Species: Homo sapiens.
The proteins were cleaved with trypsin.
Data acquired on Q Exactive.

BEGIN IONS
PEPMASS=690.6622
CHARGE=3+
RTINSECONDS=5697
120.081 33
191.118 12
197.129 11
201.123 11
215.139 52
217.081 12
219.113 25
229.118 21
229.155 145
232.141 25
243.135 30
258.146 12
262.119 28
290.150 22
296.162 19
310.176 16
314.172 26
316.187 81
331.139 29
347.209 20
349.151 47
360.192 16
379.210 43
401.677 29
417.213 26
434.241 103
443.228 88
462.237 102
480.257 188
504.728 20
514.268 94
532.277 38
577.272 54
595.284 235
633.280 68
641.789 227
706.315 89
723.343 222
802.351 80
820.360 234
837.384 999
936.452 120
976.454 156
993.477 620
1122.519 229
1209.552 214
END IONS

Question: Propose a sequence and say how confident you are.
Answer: ELAFALDTSEGVNQDTFGR (0.99)

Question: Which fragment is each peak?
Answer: 120.08: Imm-F | 191.12: internal AF-CO | 201.12: internal LD-CO | 215.14: a2 | 217.08: internal DT | 219.11: internal AF | 229.12: internal LD | 232.14: y2 | 243.14: b2 | 290.15: internal AFA | 296.16: b3-H2O | 314.17: b3 | 379.21: y3 | 443.23: b4-H2O | 480.26: y4 | 514.27: b5-H2O | 532.28: b5 | 577.27: y5-H2O | 595.28: y5 | 706.32: y6-NH3 | 723.34: y6 | 820.36: y7-NH3 | 837.38: y7 | 936.45: y8 | 976.45: y9-NH3 | 993.48: y9 | 1122.52: y10 | 1209.55: y11